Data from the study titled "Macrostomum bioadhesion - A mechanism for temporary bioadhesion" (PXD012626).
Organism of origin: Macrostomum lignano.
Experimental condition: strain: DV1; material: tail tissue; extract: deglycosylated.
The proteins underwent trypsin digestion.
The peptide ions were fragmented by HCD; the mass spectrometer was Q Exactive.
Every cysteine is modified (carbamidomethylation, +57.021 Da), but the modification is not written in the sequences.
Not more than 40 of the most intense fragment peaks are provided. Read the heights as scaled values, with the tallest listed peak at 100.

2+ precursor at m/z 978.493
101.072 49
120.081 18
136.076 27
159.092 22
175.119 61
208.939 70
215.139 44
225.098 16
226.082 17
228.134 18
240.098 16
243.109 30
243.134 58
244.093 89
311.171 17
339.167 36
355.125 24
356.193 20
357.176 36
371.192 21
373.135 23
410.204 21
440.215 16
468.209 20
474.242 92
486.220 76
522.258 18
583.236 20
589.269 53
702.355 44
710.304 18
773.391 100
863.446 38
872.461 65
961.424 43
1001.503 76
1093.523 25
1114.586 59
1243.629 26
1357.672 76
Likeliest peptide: LEQDINELEVALDNANR (confidence 0.99)
Elemental formula: C81H134N24O32
Matched intensity: 70%
Cleavages seen: 13 of 16
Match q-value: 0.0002
Order not shown by the fragments: L1-E2, N14-N16
Identified fragments: {"imm. Q": 101.072, "y1": 175.119, "a2": 215.139, "internal IN": 228.134, "b2": 243.134, "internal QD": 244.093, "internal EQD-18": 355.125, "internal QDI": 357.176, "b3": 371.192, "internal EQD": 373.135, "b4-18": 468.209, "y4": 474.242, "b4": 486.220, "y5": 589.269, "y6": 702.355, "y7": 773.391, "y8": 872.461, "y9": 1001.503, "y10": 1114.586, "y11": 1243.629, "y12": 1357.672}